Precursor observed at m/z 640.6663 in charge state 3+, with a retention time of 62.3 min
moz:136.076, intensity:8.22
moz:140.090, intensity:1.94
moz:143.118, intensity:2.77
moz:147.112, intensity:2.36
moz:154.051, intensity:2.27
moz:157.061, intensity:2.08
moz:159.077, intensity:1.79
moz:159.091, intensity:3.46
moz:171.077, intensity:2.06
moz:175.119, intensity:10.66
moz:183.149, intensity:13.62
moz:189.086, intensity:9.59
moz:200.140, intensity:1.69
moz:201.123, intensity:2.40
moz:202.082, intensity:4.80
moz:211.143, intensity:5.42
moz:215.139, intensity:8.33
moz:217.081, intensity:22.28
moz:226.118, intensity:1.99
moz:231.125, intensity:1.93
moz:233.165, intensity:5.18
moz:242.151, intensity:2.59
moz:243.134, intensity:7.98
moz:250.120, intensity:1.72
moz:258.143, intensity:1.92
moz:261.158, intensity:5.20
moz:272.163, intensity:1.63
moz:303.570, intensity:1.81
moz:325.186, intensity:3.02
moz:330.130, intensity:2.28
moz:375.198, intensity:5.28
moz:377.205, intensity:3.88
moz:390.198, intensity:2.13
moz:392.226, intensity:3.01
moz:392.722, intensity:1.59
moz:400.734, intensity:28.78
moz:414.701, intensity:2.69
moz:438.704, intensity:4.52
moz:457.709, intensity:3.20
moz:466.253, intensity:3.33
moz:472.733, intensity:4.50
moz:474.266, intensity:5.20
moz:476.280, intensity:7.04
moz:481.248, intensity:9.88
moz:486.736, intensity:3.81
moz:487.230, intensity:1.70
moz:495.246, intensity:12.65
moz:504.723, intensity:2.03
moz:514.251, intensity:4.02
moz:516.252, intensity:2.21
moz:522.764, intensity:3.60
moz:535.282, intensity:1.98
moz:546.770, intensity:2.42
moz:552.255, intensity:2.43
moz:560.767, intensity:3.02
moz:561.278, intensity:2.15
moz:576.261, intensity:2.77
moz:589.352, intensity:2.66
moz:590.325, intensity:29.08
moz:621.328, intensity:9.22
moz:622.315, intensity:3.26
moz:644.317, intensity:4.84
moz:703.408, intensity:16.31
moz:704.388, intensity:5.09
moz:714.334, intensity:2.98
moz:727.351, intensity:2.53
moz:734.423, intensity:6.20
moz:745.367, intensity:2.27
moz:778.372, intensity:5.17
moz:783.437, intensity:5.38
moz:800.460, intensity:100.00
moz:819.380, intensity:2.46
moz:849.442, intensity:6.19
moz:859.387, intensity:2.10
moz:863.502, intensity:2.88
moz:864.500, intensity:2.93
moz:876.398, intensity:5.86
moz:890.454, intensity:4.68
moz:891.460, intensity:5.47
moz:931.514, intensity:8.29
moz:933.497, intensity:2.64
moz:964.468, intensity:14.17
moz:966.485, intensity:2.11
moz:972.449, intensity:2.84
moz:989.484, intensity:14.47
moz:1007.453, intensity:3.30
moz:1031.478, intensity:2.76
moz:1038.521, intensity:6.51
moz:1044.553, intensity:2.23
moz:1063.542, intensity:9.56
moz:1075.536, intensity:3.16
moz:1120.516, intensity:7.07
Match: FKHENYGLMPLNSTLR
Match probability: 0.99
Mods: none; Precursor mass error: +2.5 ppm; Matched intensity: 57%; Backbone bonds with an ion: 8 of 15; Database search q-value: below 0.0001; Neutral mass: 1918.977 Da; Order not shown by the fragments: F1-Y6, S13-L15
Labelled peaks:
m/z 175.12: y1
m/z 476.28: y4
m/z 590.33: y5
m/z 703.41: y6
m/z 800.46: y7
m/z 400.73: y7(2+)
m/z 931.51: y8
m/z 466.25: y8(2+)
m/z 819.38: b6
m/z 876.40: b7
m/z 438.70: b7(2+)
m/z 989.48: b8
m/z 495.25: b8(2+)
m/z 1120.52: b9
m/z 560.77: b9(2+)
m/z 783.44: y7-17
m/z 392.23: y7-17(2+)
m/z 745.37: y13-18(2+)
m/z 972.45: b8-17
m/z 486.74: b8-17(2+)
m/z 552.26: b9-17(2+)
m/z 714.33: b12-17(2+)
m/z 171.08: ST-18 internal
m/z 183.15: PL-28 internal
m/z 189.09: ST internal
m/z 202.08: NS internal
m/z 211.14: PL internal
m/z 215.14: TL internal
m/z 325.19: PLN internal
m/z 136.08: immonium Y
Further peaks fit a co-eluting peptide: RPDFQTTGQWDVITEK, charge 3, m/z 640.99; its peaks: y1 147.11, y3 377.21, b4 516.25, y5 589.35, b5 644.32, y9 1075.54

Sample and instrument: The sample material stems from Bos taurus. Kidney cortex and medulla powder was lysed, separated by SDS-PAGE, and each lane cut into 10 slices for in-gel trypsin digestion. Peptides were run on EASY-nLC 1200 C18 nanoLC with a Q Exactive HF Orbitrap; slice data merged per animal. Recorded for this sample: strain: German Holstein; material: kidney cortex and medulla; medium: total mixed ration, 15% crude protein. Protease for the digest: trypsin. Instrument of acquisition: Q Exactive HF.